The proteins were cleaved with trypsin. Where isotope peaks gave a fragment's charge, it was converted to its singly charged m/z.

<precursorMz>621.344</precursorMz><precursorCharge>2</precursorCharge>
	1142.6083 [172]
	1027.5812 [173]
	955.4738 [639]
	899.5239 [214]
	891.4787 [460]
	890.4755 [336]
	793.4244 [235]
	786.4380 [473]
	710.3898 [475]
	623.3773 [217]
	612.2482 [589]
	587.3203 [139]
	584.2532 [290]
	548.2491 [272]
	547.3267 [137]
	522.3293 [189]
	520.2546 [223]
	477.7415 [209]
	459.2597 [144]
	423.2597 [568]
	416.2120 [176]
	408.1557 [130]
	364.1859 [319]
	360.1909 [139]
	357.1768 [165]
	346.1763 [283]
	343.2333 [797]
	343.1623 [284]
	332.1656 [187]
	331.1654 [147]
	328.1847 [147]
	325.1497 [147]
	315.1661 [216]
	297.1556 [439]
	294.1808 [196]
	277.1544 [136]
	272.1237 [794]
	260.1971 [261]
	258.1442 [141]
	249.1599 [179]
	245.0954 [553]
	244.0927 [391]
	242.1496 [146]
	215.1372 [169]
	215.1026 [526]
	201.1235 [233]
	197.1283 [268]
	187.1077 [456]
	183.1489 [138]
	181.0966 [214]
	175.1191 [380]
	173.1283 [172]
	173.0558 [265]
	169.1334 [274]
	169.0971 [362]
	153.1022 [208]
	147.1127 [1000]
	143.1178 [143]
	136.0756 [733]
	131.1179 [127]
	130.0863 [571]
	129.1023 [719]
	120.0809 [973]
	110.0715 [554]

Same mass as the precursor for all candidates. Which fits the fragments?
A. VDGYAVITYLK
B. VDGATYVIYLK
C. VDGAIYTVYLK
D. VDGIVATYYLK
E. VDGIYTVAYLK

C.

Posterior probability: 0.99
Annotation: 129.1023 [y1-18]; 130.0863 [y1-17]; 136.0756 [imm Y]; 147.1127 [y1]; 187.1077 [a2]; 215.1026 [b2]; 242.1496 [internal GAI]; 244.0927 [internal DGA]; 260.1971 [y2]; 272.1237 [b3]; 315.1661 [a4]; 325.1497 [b4-18]; 343.1623 [b4]; 346.1763 [internal YTV-18]; 357.1768 [internal DGAI]; 364.1859 [internal YTV]; 423.2597 [y3]; 522.3293 [y4]; 623.3773 [y5]; 786.4380 [y6]; 899.5239 [y7]; 1027.5812 [y9]; 1142.6083 [y10]